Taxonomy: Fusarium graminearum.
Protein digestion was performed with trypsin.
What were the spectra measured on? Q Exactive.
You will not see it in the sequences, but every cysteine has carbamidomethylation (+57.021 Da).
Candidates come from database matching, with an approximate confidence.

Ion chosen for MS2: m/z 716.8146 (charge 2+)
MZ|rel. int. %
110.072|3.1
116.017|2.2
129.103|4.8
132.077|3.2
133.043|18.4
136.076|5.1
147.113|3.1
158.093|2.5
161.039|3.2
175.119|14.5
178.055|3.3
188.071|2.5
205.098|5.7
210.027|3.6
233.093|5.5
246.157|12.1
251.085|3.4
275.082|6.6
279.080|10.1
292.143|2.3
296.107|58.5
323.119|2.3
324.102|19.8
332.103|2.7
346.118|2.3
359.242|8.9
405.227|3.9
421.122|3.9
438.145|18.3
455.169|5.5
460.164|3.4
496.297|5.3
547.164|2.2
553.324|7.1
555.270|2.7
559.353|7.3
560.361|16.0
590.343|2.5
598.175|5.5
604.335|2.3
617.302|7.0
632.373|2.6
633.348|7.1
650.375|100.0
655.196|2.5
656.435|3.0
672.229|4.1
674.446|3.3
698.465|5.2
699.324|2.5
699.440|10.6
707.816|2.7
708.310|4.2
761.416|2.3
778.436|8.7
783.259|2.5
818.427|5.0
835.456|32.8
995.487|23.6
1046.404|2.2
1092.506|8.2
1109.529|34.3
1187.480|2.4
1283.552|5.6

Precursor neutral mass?
The value is 1431.615 Da, the product of (m/z − 1.00728) and 2.

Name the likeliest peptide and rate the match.
CYNCGQPGHLAR
Conf.: confident

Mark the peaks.
immonium H at 110.072 | a1 at 133.043 | immonium Y at 136.076 | y1-NH3 at 158.093 | y1 at 175.119 | y2 at 246.157 | internal NC at 275.082 | internal PGH at 292.143 | a2 at 296.107 | b2 at 324.102 | internal NCG at 332.103 | internal CGQ at 346.118 | y3 at 359.242 | internal PGHL at 405.227 | b3-NH3 at 421.122 | b3 at 438.145 | internal NCGQ at 460.164 | y4 at 496.297 | y5 at 553.324 | y10++ at 555.270 | b4 at 598.175 | y6-NH3 at 633.348 | y6 at 650.375 | b5 at 655.196 | precursor-H2O++ at 707.816 | precursor-NH3++ at 708.310 | y7-NH3 at 761.416 | y7 at 778.436 | b6 at 783.259 | y8-NH3 at 818.427 | y8 at 835.456 | y9 at 995.487 | y10-NH3 at 1092.506 | y10 at 1109.529 | b10 at 1187.480

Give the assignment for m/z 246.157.
The peak at m/z 246.157 is y2: the last 2 residues (AR), charge 1+.